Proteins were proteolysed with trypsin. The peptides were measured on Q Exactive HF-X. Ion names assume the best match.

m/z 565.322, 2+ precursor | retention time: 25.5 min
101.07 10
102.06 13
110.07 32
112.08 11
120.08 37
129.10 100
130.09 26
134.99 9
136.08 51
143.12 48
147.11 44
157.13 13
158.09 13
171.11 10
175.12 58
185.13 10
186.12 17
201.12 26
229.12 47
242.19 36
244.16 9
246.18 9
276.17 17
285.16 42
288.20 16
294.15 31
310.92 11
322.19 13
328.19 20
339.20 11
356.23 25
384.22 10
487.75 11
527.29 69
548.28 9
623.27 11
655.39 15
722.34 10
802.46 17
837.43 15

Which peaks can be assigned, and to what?
y(1) +R = 175.12; y(5) = 527.29; y(6) +K = 655.39; y(7) +F = 802.46; b(2) +VE = 229.12; b(3) +V = 328.19; y(1)-NH3 = 158.09; a(2) = 201.12; imm(E) = 102.06; imm(F) = 120.08

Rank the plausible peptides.
VEVFKPPASR
Chance of being right: 0.99

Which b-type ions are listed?
b2 and b3.

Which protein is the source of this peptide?
Putative rRNA methyltransferase (AT9943_LOCUS16665, A0A7G2F2G4), residues 179 to 188; number of other genes with the same peptide: 6.